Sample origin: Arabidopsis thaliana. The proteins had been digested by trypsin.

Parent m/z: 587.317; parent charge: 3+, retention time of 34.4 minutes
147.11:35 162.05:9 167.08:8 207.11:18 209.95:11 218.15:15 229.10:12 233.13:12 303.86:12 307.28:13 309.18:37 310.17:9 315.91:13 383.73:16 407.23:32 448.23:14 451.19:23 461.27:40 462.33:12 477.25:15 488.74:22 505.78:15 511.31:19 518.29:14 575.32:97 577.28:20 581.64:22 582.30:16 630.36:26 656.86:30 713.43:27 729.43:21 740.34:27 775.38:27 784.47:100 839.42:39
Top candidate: RGITIATAHVEYETAK
Assignment confidence: 0.99
Intensity explained: 55%; Bonds covered: 8 of 15; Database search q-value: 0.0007; Neutral mass: 1758.929 Da; Stretches of unproven order: R1-T7, E13-T14
Peak identities: 147.11 is y1, 218.15 is y2, 383.73 is b8-H2O++, 448.23 is y4, 461.27 is b9++, 488.74 is y8++, 575.32 is b11++, 581.64 is parent-NH3+++, 656.86 is b12++, 713.43 is b7, 740.34 is y6, 784.47 is b8, 839.42 is y7